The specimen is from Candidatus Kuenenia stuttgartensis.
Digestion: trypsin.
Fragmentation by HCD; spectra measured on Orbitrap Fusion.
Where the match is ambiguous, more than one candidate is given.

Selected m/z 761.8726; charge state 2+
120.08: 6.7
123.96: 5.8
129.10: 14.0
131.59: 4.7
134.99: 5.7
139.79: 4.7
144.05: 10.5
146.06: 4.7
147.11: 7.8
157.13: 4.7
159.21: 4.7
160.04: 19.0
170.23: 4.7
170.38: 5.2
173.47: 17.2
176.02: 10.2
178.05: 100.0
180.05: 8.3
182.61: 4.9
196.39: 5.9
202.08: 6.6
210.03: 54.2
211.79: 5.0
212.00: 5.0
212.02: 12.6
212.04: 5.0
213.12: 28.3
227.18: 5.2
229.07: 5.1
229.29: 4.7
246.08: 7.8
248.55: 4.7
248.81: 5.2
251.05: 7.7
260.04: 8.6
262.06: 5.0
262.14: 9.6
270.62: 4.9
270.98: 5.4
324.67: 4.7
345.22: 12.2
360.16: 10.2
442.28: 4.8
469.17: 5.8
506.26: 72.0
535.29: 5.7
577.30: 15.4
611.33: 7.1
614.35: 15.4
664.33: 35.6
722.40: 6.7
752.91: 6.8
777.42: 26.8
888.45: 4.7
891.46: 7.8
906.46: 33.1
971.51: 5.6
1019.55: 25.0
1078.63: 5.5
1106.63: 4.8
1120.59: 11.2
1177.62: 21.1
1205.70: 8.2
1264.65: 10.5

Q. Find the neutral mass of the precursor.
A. The expression (m/z − 1.00728) × 2 evaluates to 1521.731 Da.

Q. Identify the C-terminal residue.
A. Lysine, written K.

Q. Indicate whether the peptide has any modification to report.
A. No reportable modification.

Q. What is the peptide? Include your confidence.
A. GSNSGTLEISAPFDK [high, 99%]

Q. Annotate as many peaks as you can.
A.
120.08	F immonium
129.10	y_1-H2O
147.11	y_1
262.14	y_2
360.16	int PFD
506.26	y_4
577.30	y_5
664.33	y_6
777.42	y_7
888.45	y_8-H2O
906.46	y_8
1019.55	y_9
1120.59	y_10
1177.62	y_11
1264.65	y_12